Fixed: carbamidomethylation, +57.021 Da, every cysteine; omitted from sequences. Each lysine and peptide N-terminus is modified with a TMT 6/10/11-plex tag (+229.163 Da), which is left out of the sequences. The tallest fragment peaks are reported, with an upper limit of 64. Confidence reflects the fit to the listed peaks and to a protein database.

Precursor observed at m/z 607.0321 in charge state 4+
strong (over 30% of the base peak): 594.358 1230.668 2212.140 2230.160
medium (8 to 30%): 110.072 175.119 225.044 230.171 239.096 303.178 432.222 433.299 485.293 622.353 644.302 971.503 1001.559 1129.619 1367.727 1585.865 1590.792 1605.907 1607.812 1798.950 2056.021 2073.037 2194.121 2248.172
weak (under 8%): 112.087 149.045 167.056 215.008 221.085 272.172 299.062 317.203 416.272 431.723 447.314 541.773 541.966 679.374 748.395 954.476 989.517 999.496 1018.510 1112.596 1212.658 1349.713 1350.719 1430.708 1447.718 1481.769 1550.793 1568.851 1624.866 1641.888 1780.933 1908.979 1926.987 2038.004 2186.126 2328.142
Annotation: 175.119 -> y1; 303.178 -> y2; 432.222 -> y3; 644.302 -> y5; 1001.559 -> y6; 1129.619 -> y7; 1230.668 -> y8; 1367.727 -> y9; 1481.769 -> y10; 317.203 -> b1; 416.272 -> b2; 1112.596 -> y7-NH3; 1212.658 -> y8-H2O; 1349.713 -> y9-H2O; 1550.793 -> y11-H3PO4; 1607.812 -> y12-H3PO4; 485.293 -> b3-H3PO4; 622.353 -> b4-H3PO4; 679.374 -> b5-H3PO4; 110.072 -> imm H; 112.087 -> imm R-NH3; 230.171 -> tag ion; 1350.719 -> y9-H2O iso1
Likeliest peptide: SVS[Phospho]HGS[Phospho]NHTQKPDEQR
Assignment confidence: 98%
PTMs: phosphorylation on S3 and phosphorylation on S6
Chemical formula: C88[13C]8H157N29[15N]2O38P2
Calculated monoisotopic mass: 2424.0990 Da
Precursor error: +0.1 ppm
Intensity explained: 35%
Backbone bonds with an ion: 11 of 15
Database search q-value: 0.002
Protein match: Protein PRRC2C (PRRC2C, Q9Y520)
Location: 924-939
Protein's organism: Homo sapiens

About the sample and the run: Derived from Homo sapiens. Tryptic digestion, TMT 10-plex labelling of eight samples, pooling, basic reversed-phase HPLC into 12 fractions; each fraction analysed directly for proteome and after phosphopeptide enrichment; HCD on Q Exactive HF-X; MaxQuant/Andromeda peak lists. Experimental condition: strain: iPSC line with NKX2-1 GFP and SFTPC tdTomato reporters; material: iPSC-derived alveolar epithelial type 2 cells; genotype: doxycycline-inducible KRAS G12D in AAVS1; extract: phosphopeptide enrichment; tmt mix: doxycycline vs vehicle. The enzyme used for digestion was trypsin. The instrument used was Q Exactive HF-X. Fragments with a clear isotope pattern were recalculated as singly charged ions.